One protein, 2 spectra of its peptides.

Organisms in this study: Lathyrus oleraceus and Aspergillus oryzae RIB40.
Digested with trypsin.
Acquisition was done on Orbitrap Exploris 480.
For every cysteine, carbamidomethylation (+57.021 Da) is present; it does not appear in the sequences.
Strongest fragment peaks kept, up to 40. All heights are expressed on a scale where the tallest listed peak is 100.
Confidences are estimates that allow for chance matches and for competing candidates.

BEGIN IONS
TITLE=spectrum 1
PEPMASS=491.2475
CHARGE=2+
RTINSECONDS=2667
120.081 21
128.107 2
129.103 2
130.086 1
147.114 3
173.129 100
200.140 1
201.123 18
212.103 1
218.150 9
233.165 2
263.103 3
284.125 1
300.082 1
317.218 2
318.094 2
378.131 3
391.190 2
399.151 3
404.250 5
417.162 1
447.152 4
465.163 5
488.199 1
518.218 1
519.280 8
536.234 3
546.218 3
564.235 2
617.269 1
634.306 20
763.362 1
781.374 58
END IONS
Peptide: SLFDDSVAK 99%
Annotated peaks:
- 120.081: imm F
- 129.103: y1-H2O
- 130.086: y1-NH3
- 147.114: y1
- 173.129: a2
- 200.140: y2-H2O
- 201.123: b2
- 218.150: y2
- 263.103: int. FD
- 300.082: int. DDS-H2O
- 317.218: y3
- 318.094: int. DDS
- 378.131: int. FDD
- 391.190: y7 2+
- 404.250: y4
- 417.162: int. DDSV
- 465.163: int. FDDS
- 519.280: y5
- 634.306: y6
- 763.362: y7-H2O
- 781.374: y7

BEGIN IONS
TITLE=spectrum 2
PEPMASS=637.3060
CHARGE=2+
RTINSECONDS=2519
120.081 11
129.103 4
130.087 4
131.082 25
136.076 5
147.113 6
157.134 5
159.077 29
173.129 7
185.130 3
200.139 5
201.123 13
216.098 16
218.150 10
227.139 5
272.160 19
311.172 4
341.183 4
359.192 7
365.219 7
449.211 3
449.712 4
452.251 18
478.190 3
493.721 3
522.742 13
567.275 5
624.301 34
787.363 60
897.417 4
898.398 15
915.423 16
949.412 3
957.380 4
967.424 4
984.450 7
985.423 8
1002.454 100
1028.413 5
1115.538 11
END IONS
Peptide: SAISQYGDSFAK 99%
Annotated peaks:
- 120.081: imm F
- 129.103: y1-H2O
- 130.087: y1-NH3
- 131.082: a2
- 136.076: imm Y
- 147.113: y1
- 157.134: int. AI-CO
- 159.077: b2
- 185.130: int. AI
- 200.139: y2-H2O
- 201.123: y2-NH3
- 216.098: int. SQ
- 218.150: y2
- 272.160: b3
- 341.183: b4-H2O
- 359.192: b4
- 365.219: y3
- 449.211: y8-H2O 2+
- 452.251: y4
- 567.275: y5
- 624.301: y6
- 787.363: y7
- 897.417: y8-H2O
- 898.398: y8-NH3
- 915.423: y8
- 984.450: y9-H2O
- 985.423: y9-NH3
- 1002.454: y9
- 1115.538: y10

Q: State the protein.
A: Probable glucan endo-1,3-beta-glucosidase eglC (eglC, Q2UUZ1, Aspergillus oryzae).

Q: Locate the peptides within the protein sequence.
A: SAISQYGDSFAK (107-118), SLFDDSVAK (217-225).

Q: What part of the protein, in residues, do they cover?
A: 21 of 463 residues; coverage 5%.